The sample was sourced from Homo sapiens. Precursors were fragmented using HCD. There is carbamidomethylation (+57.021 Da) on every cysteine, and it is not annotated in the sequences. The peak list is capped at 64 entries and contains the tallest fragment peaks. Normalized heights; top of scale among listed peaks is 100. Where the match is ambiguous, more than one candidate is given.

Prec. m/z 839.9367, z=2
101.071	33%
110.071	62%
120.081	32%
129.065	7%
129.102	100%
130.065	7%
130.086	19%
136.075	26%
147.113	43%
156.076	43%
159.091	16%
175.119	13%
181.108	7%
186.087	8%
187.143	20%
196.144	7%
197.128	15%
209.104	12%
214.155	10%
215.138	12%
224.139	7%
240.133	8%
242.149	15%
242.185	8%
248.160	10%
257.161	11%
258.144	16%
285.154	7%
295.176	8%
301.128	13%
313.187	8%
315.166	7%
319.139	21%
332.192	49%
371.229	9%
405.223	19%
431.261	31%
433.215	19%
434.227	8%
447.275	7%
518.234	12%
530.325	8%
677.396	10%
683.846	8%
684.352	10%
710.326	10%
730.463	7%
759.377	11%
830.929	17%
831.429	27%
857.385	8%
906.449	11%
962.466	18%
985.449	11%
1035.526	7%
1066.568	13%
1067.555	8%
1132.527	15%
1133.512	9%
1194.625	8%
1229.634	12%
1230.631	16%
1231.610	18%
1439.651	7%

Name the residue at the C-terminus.
It is lysine (K).

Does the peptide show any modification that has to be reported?
No modifications to list.

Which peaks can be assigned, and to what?
y(1) +K	147.113
y(3) +GQ	332.192
y(4) +V	431.261
y(5) +V	530.325
y(6) +F	677.396
y(9) +NFQ	1066.568
y(10) +Y	1229.634
y(11)^2 +H	683.846
b(2) +QL	242.149
b(3) +A	313.187
y(1)-H2O	129.102
y(1)-NH3	130.086
y(2)-H2O	257.161
y(2)-NH3	258.144
y(3)-NH3	315.166
b(2)-H2O	224.139
b(3)-H2O	295.176
b(4)-NH3	433.215
b(6)-NH3	710.326
b(7)-NH3	857.385
b(8)-NH3	985.449
b(9)-NH3	1132.527
a(1)	101.071
a(2)	214.155
precursor-H2O^2	830.929
precursor-NH3^2	831.429
int(AH-CO)	181.108
int(GQ)	186.087
int(AH)	209.104
int(VGQ)	285.154
int(HY)	301.128
immonium H	110.071
immonium F	120.081
immonium Y	136.075
y(11)^2 M+1	684.352
y(10) M+1	1230.631

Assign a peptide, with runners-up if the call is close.
QLAHYNFQFVVGQK
Confidence in the match: very strong, 99%

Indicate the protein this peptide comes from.
Threonine--tRNA ligase, mitochondrial (TARS2, Q9BW92), residues 661 to 674.

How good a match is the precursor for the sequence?
The m/z calculates to 839.9386, so the error is -2.3 ppm.